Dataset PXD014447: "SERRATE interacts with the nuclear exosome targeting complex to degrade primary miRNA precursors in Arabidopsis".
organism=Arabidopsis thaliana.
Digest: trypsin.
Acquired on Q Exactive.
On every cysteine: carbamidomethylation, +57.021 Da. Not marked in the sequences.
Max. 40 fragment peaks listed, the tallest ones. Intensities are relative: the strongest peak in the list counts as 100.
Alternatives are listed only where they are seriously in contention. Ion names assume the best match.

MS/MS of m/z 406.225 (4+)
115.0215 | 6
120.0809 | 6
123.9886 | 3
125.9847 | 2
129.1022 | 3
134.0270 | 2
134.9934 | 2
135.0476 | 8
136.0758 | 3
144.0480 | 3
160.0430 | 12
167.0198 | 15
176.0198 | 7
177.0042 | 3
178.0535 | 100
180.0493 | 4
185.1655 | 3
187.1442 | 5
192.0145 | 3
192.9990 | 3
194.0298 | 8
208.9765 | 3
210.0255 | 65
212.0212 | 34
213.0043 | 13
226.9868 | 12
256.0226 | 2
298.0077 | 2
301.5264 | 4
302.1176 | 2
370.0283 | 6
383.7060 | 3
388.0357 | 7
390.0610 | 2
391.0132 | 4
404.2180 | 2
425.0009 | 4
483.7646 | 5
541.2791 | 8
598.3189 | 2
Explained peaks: 383.7060 (y_6²⁺), 483.7646 (y_8²⁺), 541.2791 (y_9²⁺), 185.1655 (a_2)
Leading candidate: VLGSALDSINHSRPR [weak]